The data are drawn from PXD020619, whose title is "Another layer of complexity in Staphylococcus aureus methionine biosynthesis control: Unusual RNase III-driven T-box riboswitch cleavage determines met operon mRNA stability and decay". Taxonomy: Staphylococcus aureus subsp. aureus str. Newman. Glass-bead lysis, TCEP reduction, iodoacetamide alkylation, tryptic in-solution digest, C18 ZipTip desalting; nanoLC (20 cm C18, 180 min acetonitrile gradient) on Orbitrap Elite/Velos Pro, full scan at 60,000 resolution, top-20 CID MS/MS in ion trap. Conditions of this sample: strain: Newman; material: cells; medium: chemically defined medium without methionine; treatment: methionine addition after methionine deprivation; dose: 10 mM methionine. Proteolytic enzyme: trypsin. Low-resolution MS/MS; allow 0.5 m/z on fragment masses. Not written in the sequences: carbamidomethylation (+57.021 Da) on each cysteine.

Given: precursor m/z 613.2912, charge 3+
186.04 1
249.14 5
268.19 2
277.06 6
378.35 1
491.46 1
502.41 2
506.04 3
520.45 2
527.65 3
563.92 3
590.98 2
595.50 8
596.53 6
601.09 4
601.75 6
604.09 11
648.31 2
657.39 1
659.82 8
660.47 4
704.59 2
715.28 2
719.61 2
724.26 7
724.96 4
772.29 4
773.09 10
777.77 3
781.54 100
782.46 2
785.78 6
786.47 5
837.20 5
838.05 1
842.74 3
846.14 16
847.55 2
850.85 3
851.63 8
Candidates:
  FENESVEHFANHEIK[Label:13C(6)15N(2)] (confidence 50%)
  FENESVEHFANHELK[Label:13C(6)15N(2)] (confidence 50%)
I/L variants: identical fragment masses.
Interpreted peaks for the leading candidate: 659.82: y11²⁺; 724.26: y12²⁺; 781.54: y13²⁺; 846.14: y14²⁺; 277.06: b2; 785.78: b13²⁺; 249.14: a2